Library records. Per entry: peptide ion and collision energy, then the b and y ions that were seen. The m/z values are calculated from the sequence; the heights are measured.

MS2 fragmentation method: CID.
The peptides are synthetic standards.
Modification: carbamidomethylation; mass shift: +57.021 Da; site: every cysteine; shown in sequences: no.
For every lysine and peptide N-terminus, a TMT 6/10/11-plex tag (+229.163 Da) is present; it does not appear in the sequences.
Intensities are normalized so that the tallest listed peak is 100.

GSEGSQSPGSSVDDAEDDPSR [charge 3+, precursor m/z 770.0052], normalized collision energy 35
862.410 = 100 b7
723.803 = 83 y14²⁺
789.337 = 67 y7
1019.391 = 52 y9
718.300 = 44 y6
359.204 = 29 y3
589.258 = 23 y5
775.378 = 23 b6
474.231 = 19 y4
647.320 = 12 b5
904.364 = 12 y8
503.266 = 10 b3
1118.460 = 10 y10
1205.492 = 10 y11
560.288 = 8 b4
603.249 = 8 y11²⁺
646.766 = 8 y12²⁺
1103.517 = 8 b10
1446.598 = 8 y14
295.132 = 6 y5²⁺
359.654 = 6 y6²⁺
1016.485 = 6 b9
452.686 = 4 y8²⁺
510.199 = 4 y9²⁺
874.864 = 4 y17²⁺
903.375 = 4 y18²⁺
1292.524 = 4 y12
1349.545 = 4 y13
374.224 = 2 b2
831.348 = 2 y16²⁺
1011.412 = 2 y20²⁺
1190.549 = 2 b11
1289.617 = 2 b12

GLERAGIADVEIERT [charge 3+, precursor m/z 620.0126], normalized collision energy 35
556.817 = 100 b9²⁺
670.872 = 85 b11²⁺
746.404 = 57 y6
791.936 = 54 b13²⁺
727.414 = 26 b12²⁺
518.293 = 22 y4
665.360 = 13 y12²⁺
861.431 = 13 y7
529.318 = 11 b3
276.167 = 9 y2
343.213 = 9 b4²⁺
606.351 = 9 b10²⁺
647.336 = 9 y5
932.468 = 9 y8
400.276 = 4 b2
499.303 = 4 b8²⁺
1173.611 = 4 y11
407.243 = 2 b6²⁺
463.785 = 2 b7²⁺

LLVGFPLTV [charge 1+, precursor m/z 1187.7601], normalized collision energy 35
759.497 = 100 b5
612.428 = 65 b4
555.407 = 49 b3
1070.681 = 49 b8
969.633 = 39 b7
456.338 = 32 b2
343.254 = 7 b1
856.549 = 6 b6
845.513 = 5 y8
429.271 = 3 y4
576.339 = 1 y5

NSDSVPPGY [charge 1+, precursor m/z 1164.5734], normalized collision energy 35
732.373 = 100 b5
546.272 = 33 b3
633.304 = 33 b4
433.208 = 6 y4
829.425 = 6 b6
983.500 = 4 b8
431.245 = 2 b2
344.213 = 1 b1

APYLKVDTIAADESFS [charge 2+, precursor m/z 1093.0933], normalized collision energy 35
859.000 = 100 b12²⁺
923.522 = 51 b13²⁺
967.038 = 41 b14²⁺
1031.665 = 35 b5
765.968 = 28 b10²⁺
1040.572 = 26 b15²⁺
801.487 = 24 b11²⁺
730.450 = 23 b9²⁺
1245.761 = 20 b7
673.908 = 8 b8²⁺
1459.892 = 8 b9
1884.979 = 8 y15
1130.734 = 6 b6
674.407 = 5 b4
942.993 = 5 y15²⁺
1346.808 = 5 b8
1511.779 = 4 y12
561.323 = 3 b3
940.426 = 3 y9
1530.930 = 3 b10
1716.994 = 3 b12
726.294 = 2 y7
839.378 = 2 y8
1055.453 = 2 y10
469.193 = 1 y4
655.257 = 1 y6
756.393 = 1 y12²⁺
894.467 = 1 y14²⁺
1601.967 = 1 b11
1624.863 = 1 y13

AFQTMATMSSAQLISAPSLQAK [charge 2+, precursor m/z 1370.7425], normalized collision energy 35
872.540 = 100 y6
1030.609 = 79 y8
1710.876 = 37 b14
1143.693 = 30 y9
943.577 = 24 y7
1597.792 = 23 b13
879.460 = 19 b6
1484.708 = 19 b12
1256.778 = 18 y10
980.507 = 16 b7
1629.937 = 16 y14
808.422 = 14 b5
1111.548 = 13 b8
1198.580 = 12 b9
575.371 = 10 y3
576.334 = 10 b3
677.382 = 10 b4
447.313 = 8 y2
880.993 = 8 y15²⁺
1542.905 = 8 y13
1455.873 = 7 y12
1797.908 = 7 b15
688.456 = 6 y4
775.488 = 6 y5
1032.555 = 6 y18²⁺
1285.612 = 6 b10
1760.978 = 6 y15
1862.026 = 6 y16
448.276 = 4 b2
1868.945 = 4 b16
1933.063 = 4 y17
1384.836 = 3 y11
1356.649 = 2 b11

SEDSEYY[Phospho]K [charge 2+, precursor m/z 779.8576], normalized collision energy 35
561.272 = 100 b3
998.443 = 86 y5
376.276 = 14 y1
1113.470 = 13 y6
446.245 = 10 b2
619.305 = 9 y2
648.304 = 9 b4
940.410 = 6 b6
1183.439 = 6 b7
317.202 = 4 b1
782.369 = 2 y3
1242.513 = 2 y7
621.760 = 1 y7²⁺

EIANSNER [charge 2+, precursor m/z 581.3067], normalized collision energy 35
803.401 = 100 y7
987.494 = 98 b7
359.213 = 74 b1
657.377 = 70 b4
472.297 = 67 b2
543.334 = 61 b3
690.317 = 57 y6
744.409 = 41 b5
858.452 = 35 b6
175.119 = 28 y1
619.279 = 22 y5
505.237 = 20 y4
310.143 = 11 y5²⁺
304.162 = 9 y2
253.122 = 4 y4²⁺
402.204 = 4 y7²⁺
418.204 = 4 y3

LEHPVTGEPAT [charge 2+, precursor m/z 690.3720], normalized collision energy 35
630.843 = 100 b10²⁺
546.798 = 82 b8²⁺
1092.589 = 72 b8
609.356 = 41 b3
595.324 = 37 b9²⁺
805.477 = 31 b5
288.155 = 26 y3
771.388 = 16 y8
575.267 = 9 y6
906.525 = 9 b6
403.242 = 7 b5²⁺
453.766 = 6 b6²⁺
472.297 = 6 b2
482.277 = 6 b7²⁺
963.546 = 4 b7
674.336 = 3 y7
474.219 = 2 y5
706.409 = 2 b4
417.198 = 1 y4
908.447 = 1 y9

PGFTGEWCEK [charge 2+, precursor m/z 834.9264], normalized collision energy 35
851.428 = 100 y4
1037.492 = 99 y6
818.425 = 88 b6
1138.540 = 88 y7
1293.577 = 68 b9
376.276 = 60 y1
531.313 = 59 b3
665.349 = 51 y3
632.361 = 39 b4
1004.504 = 34 b7
505.318 = 29 y2
1285.608 = 29 y8
384.244 = 27 b2
1342.630 = 24 y9
1164.535 = 23 b8
980.471 = 21 y5
689.382 = 20 b5
671.819 = 3 y9²⁺
643.308 = 1 y8²⁺

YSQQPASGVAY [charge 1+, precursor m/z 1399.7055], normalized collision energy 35
1147.594 = 100 b9
736.383 = 95 b4
1218.632 = 85 b10
1048.526 = 40 b8
991.505 = 30 b7
904.473 = 26 b6
608.324 = 20 b3
664.330 = 9 y7
480.266 = 5 b2
833.435 = 5 b5
792.389 = 2 y8
1007.479 = 2 y10
393.234 = 1 b1

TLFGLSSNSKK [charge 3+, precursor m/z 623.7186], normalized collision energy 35
820.566 = 100 y3
769.969 = 84 y10²⁺
713.427 = 81 y9²⁺
848.508 = 66 b6
639.893 = 56 y8²⁺
591.370 = 41 b3
376.276 = 34 y1
611.382 = 34 y7²⁺
747.440 = 31 b10²⁺
554.840 = 28 y6²⁺
444.302 = 25 b2
511.324 = 25 y5²⁺
331.218 = 22 b1
648.392 = 19 b4
733.534 = 19 y2
761.476 = 16 b5
410.786 = 12 y3²⁺
1021.641 = 9 y5
367.270 = 6 y2²⁺
934.609 = 6 y4
935.540 = 6 b7
1049.583 = 6 b8
1108.673 = 6 y6
1278.778 = 3 y8